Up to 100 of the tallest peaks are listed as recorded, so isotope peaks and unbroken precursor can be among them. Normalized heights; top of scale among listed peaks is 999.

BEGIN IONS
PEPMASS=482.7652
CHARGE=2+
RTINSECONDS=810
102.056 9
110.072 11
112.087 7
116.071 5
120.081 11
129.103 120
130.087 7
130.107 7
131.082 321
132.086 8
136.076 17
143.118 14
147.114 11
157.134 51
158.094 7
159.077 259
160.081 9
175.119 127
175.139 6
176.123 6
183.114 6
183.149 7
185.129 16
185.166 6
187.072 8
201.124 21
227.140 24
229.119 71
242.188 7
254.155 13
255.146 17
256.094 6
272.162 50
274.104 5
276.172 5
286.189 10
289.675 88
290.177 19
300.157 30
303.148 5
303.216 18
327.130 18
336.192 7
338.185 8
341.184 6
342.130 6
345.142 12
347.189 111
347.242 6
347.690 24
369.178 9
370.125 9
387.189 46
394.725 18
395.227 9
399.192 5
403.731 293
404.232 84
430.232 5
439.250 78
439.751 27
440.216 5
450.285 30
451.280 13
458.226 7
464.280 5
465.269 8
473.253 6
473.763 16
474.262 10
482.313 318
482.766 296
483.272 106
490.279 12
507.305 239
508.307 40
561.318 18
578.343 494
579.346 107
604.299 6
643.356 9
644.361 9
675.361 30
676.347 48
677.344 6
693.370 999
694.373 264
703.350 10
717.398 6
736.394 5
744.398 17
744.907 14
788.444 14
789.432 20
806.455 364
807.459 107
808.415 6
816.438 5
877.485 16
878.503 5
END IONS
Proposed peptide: SAIDAGFKR 99%
Mods: none
Theoretical neutral mass: 963.5138 Da
Mass error: +2.1 ppm
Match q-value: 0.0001
Order not fixed by the main ion series: none
Fragment assignments: y6 at 693.370 | y5 at 578.343 | y7 at 806.455 | a2 at 131.082 | precursor++ at 482.766 | y7++ at 403.731 | y6 M+1 at 694.373 | b2 at 159.077 | y4 at 507.305 | y1 at 175.119 | y6++ at 347.189 | y5 M+1 at 579.346 | y7 M+1 at 807.459 | precursor++ M+1 at 483.272 | y5++ at 289.675 | AGFK internal at 404.232 | y8++ at 439.250 | ID internal at 229.119 | AI-CO internal at 157.134 | b3 at 272.162 | y6-NH3 at 676.347 | b4 at 387.189 | y4 M+1 at 508.307 | y6-H2O at 675.361 | y3 at 450.285 | AID internal at 300.157 | y8++ M+1 at 439.751 | y6++ M+1 at 347.690 | ID-CO internal at 201.124 | y7-NH3 at 789.432 | y5++ M+1 at 290.177 | y2 at 303.216 | y7-H2O++ at 394.725 | y5-NH3 at 561.318 | precursor-H2O++ at 473.763 | AI internal at 185.129 | y8 at 877.485 | y7-H2O at 788.444 | y4++ at 254.155 | y4-NH3 at 490.279 | imm(F) at 120.081 | precursor-H2O++ M+1 at 474.262 | y2-NH3 at 286.189 | b2 M+1 at 160.081 | y7-H2O++ M+1 at 395.227 | b4-H2O at 369.178 | a2 M+1 at 132.086 | DA internal at 187.072 | y6-H2O++ at 338.185 | b5 at 458.226 | imm(R-NH3) at 112.087 | y1-NH3 at 158.094 | y1 M+1 at 176.123 | y6-NH3 M+1 at 677.344 | a5 at 430.232 | FK internal at 276.172 | b5-H2O at 440.216

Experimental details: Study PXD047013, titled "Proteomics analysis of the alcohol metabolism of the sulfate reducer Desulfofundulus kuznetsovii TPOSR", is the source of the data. Organism of origin: Desulfofundulus sp. TPOSR. The digestion used trypsin. Acquired on Orbitrap Exploris 480 with HCD.